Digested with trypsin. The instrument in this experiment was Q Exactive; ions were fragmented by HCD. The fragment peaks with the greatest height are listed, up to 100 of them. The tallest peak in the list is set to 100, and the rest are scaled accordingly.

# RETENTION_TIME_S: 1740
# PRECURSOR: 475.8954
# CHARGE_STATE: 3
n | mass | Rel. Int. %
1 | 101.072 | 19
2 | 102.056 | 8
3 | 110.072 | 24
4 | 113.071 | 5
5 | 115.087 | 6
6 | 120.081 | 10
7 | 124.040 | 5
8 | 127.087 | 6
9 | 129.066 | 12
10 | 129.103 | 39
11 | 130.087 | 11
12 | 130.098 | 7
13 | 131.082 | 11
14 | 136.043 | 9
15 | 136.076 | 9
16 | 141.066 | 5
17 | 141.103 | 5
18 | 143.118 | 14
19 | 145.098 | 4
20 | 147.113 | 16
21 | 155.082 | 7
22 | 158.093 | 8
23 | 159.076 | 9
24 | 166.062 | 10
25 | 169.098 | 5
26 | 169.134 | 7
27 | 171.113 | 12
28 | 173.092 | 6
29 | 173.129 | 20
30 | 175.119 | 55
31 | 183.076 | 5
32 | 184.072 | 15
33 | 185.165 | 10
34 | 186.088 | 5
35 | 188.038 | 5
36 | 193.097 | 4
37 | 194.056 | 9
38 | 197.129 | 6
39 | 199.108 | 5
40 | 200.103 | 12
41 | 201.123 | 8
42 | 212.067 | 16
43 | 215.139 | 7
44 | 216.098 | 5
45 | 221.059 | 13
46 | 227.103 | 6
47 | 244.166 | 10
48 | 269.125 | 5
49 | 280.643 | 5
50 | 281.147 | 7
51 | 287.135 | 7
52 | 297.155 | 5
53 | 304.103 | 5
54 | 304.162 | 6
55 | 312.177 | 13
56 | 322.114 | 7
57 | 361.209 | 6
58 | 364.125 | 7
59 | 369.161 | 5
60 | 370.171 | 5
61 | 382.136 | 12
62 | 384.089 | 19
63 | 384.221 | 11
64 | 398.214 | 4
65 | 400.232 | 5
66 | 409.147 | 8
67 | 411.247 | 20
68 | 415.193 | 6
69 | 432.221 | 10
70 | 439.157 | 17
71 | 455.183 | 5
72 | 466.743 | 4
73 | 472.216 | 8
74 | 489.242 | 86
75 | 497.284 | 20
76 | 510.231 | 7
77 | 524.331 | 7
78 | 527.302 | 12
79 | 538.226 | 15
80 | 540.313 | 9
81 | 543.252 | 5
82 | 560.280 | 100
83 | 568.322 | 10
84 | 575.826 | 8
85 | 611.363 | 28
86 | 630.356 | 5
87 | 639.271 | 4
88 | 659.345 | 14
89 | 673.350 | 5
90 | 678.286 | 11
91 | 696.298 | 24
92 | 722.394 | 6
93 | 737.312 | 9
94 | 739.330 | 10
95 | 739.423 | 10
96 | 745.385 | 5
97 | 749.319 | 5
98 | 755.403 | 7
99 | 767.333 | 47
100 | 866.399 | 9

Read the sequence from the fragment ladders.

At charge 3+, a precursor m/z of 475.8954 gives a neutral mass of 1424.664 Da.

Here is the y series, read from the C-terminus and starting from water plus a proton (19.018):
y1 175.119: +156.101 = R
y2 304.162: +129.043 = E
y3 432.221: +128.059 = Q
y4 489.242: +57.021 = G
y5 560.280: +71.038 = A
y6 659.345: +99.065 = V
MH+ exceeds the last y ion by 766.33, corresponding to a stretch that the mass alone does not identify

b ladder, starting at 1.007 for a proton, read from the N-terminus:
b(n) 382.136: +381.129 = a stretch that the mass alone does not identify
b(n) 439.157: +57.021 = G
b(n) 538.226: +99.069 = V
b(n) 639.271: +101.045 = T
b(n) 696.298: +57.027 = G
b(n) 767.333: +71.035 = A
b(n) 866.399: +99.066 = V

Reading, N- to C-terminus: <gap 381.129>GVTGAVAGQER (unresolved stretches are given as masses).

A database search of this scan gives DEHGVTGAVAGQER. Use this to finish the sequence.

Gap 381.129 -> DEH (381.128)
Peptide mass: 1424.664 Da (calculated).

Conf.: 0.99
Fragment annotation:
y1: 175.119
y2: 304.162
y3: 432.221
y4: 489.242
y5: 560.280
y5(2+): 280.643
y6: 659.345
b3: 382.136
b4: 439.157
b5: 538.226
b6: 639.271
b7: 696.298
b8: 767.333
b9: 866.399
y1-NH3: 158.093
y2-NH3: 287.135
y3-NH3: 415.193
y4-NH3: 472.216
y5-NH3: 543.252
b3-H2O: 364.125
b7-H2O: 678.286
b8-H2O: 749.319
a5: 510.231
int GA: 129.066
int TG-CO: 131.082
int TG-H2O: 141.066
int AV-CO: 143.118
int TG: 159.076
int AV: 171.113
int VT-CO: 173.129
int GQ: 186.088
int VT: 201.123
Imm-Q: 101.072
Imm-E: 102.056
Imm-H: 110.072